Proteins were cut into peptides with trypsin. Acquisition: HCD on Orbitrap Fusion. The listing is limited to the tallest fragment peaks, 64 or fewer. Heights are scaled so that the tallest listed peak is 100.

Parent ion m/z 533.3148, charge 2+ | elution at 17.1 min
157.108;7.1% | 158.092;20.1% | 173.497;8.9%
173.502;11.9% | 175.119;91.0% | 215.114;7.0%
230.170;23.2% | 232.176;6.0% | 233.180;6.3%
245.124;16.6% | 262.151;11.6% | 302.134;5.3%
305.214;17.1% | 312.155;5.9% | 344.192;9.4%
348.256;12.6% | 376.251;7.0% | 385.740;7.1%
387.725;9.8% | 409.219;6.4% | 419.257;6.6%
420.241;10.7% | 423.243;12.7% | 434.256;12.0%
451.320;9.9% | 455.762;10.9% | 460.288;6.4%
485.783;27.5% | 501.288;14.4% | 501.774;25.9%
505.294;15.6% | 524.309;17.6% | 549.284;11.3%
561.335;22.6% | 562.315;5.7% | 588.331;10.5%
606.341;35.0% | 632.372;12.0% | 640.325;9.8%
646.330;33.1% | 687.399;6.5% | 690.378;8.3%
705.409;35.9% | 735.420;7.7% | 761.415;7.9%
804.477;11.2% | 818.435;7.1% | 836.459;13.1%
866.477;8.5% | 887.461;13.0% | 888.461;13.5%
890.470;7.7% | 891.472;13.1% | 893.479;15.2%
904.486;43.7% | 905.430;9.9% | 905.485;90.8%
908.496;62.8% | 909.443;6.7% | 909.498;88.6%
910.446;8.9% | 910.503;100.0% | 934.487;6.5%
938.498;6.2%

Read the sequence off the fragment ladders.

The precursor appears at m/z 533.3148 with charge 2+; its neutral mass is 1064.615 Da.

Reading the y ions from the C-terminus, with water plus a proton (19.018) as the start:
y1 175.119: +156.101 = R
y2 262.151: +87.032 = S
y4 460.288: +198.137 = a mass that would fit V + V
y5 561.335: +101.047 = T
y6 690.378: +129.043 = E
Mass difference, last y ion to MH+: 375.24 = A with the terminal +304.21

Series: b; read from: N-terminus; start: a proton (1.007):
b1 376.251: +375.244 = A with the terminal +304.21
b2 505.294: +129.043 = E
b3 606.341: +101.047 = T
b4 705.409: +99.068 = V
b5 804.477: +99.068 = V
Remaining mass between the last b ion and MH+ - H2O: 243.13 = a gap consistent with R + S

Peptide matched to the spectrum: (+304.21)-AETVVSR, computed mass 1064.615 Da.

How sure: secure
Identified fragments:
157.108: y1-H2O
158.092: y1-NH3
175.119: y1
245.124: y2-NH3
262.151: y2
305.214: whole tag
344.192: y3-NH3
348.256: a1
376.251: b1
460.288: y4
505.294: b2
524.309: precursor-H2O^2+
561.335: y5
588.331: b3-H2O
606.341: b3
687.399: b4-H2O
690.378: y6
705.409: b4
804.477: b5